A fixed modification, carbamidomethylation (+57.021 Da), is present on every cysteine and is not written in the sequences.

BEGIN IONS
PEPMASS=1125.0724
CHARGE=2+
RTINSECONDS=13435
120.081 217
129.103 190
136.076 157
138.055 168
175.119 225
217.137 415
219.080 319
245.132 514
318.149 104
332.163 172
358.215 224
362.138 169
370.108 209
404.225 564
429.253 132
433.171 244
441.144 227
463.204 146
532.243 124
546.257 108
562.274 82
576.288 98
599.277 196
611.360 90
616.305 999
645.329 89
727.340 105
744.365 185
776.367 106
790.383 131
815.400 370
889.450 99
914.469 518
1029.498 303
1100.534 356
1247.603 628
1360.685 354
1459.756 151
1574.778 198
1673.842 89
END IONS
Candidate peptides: {"MLIAM[Oxidation]VDVIFADVAQPDQTR": "firm"}
Calculated mass: 2248.1232 Da; Mass error: +3.1 ppm; Explained intensity: 81%; Stretches of unproven order: M1-L2, P16-D17, Q18-T19
Ion assignments:
  120.08 imm. F
  175.12 y1
  217.14 a2
  219.08 internal-AM[Oxidation]
  245.13 b2
  318.15 internal-AM[Oxidation]V
  332.16 internal-IAM[Oxidation]
  358.22 b3
  362.14 internal-M[Oxidation]VD
  404.23 y3
  429.25 b4
  576.29 b5
  599.28 y5-NH3
  611.36 b6-CH4SO
  616.31 y5
  727.34 y6-NH3
  744.37 y6
  790.38 b7
  815.40 y7
  889.45 b8
  914.47 y8
  1029.50 y9
  1100.53 y10
  1247.60 y11
  1360.69 y12
  1459.76 y13
  1574.78 y14
  1673.84 y15

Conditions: The biological source of the sample is Homo sapiens. Nuclear protein extracts of untreated PBMCs, split into four fractions, digested and analysed by LC-MS/MS on a Q Exactive high-resolution mass spectrometer. Recorded for this sample: material: peripheral blood mononuclear cells; treatment: untreated control; extract: nuclear proteins; method: Q Exactive LC-MS/MS. The digesting enzyme was trypsin. Peptides were fragmented with HCD.